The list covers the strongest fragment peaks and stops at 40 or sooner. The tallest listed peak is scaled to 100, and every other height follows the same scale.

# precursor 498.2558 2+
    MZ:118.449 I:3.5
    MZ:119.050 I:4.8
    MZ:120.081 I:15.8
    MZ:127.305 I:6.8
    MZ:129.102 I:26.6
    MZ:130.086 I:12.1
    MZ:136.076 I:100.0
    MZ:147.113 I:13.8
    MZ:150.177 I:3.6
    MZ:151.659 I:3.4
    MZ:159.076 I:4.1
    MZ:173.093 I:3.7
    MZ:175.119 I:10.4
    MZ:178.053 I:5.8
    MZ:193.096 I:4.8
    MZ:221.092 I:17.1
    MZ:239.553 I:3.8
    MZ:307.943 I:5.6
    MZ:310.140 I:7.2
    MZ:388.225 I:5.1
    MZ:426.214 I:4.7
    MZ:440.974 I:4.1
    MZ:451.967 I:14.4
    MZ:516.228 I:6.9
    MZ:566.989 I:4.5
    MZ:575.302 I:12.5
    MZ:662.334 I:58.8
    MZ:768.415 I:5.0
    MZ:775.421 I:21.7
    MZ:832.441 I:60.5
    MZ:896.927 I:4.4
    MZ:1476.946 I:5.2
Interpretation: YGISDEALK [99%]
Modifications: none; Calculated monoisotopic mass: 994.4971 Da; Intensity explained: 71%; Backbone bonds with an ion: 5 of 8; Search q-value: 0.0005; Measured neutral mass: 994.497 Da; Residues whose order the peaks leave open: D5-L8
Peak labels:
    MZ:118.449 I:3.5 ion:?
    MZ:119.050 I:4.8 ion:?
    MZ:120.081 I:15.8 ion:?
    MZ:127.305 I:6.8 ion:?
    MZ:129.102 I:26.6 ion:y1-H2O
    MZ:130.086 I:12.1 ion:y1-NH3
    MZ:136.076 I:100.0 ion:Y immonium
    MZ:147.113 I:13.8 ion:y1
    MZ:150.177 I:3.6 ion:?
    MZ:151.659 I:3.4 ion:?
    MZ:159.076 I:4.1 ion:?
    MZ:173.093 I:3.7 ion:?
    MZ:175.119 I:10.4 ion:?
    MZ:178.053 I:5.8 ion:?
    MZ:193.096 I:4.8 ion:a2
    MZ:221.092 I:17.1 ion:b2
    MZ:239.553 I:3.8 ion:?
    MZ:307.943 I:5.6 ion:?
    MZ:310.140 I:7.2 ion:?
    MZ:388.225 I:5.1 ion:?
    MZ:426.214 I:4.7 ion:?
    MZ:440.974 I:4.1 ion:?
    MZ:451.967 I:14.4 ion:?
    MZ:516.228 I:6.9 ion:?
    MZ:566.989 I:4.5 ion:?
    MZ:575.302 I:12.5 ion:y5
    MZ:662.334 I:58.8 ion:y6
    MZ:768.415 I:5.0 ion:?
    MZ:775.421 I:21.7 ion:y7
    MZ:832.441 I:60.5 ion:y8
    MZ:896.927 I:4.4 ion:?
    MZ:1476.946 I:5.2 ion:?

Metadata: Organism(s): Flavobacterium johnsoniae. Recorded for this sample: strain: CJ1827 (streptomycin-resistant derivative of ATCC 17061); material: cell lysate; medium: Casitone Yeast Extract (CYE); extract: anti-GFP co-immunoprecipitation after DSSO cross-linking. Enzyme: trypsin. MS instrument: Q Exactive Plus. Charge deconvolution was applied to those fragments whose charge was readable.